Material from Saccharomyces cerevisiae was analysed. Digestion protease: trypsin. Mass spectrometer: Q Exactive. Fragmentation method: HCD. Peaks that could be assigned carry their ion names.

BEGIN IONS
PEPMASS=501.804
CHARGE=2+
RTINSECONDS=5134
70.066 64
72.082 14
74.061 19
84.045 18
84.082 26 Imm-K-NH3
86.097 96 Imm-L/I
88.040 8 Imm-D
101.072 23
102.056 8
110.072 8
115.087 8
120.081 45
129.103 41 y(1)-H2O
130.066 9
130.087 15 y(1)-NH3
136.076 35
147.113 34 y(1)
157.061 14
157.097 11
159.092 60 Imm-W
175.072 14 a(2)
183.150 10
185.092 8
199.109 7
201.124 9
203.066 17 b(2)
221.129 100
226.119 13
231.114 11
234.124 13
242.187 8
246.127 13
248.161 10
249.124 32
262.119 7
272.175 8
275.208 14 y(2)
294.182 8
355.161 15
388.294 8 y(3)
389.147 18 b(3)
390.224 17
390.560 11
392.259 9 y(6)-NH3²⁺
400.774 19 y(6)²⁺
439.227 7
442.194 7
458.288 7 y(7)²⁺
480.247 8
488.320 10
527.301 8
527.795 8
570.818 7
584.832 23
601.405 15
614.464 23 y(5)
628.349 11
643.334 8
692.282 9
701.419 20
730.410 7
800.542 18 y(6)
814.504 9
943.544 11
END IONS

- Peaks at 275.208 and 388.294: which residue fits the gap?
  The difference is 113.086, which corresponds to leucine or isoleucine (L/I), residue mass 113.084.

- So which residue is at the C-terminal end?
  K, lysine.

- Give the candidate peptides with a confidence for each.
  SDWLLLKK
Confidence: confident

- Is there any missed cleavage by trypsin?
  The number of missed sites is 1: after K7.

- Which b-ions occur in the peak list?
  b2 and b3.

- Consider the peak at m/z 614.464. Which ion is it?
  That peak, m/z 614.464, is y(5): the last 5 residues (LLLKK), charge 1+.

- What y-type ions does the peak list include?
  y1, y2, y3, y5, y6 and y7.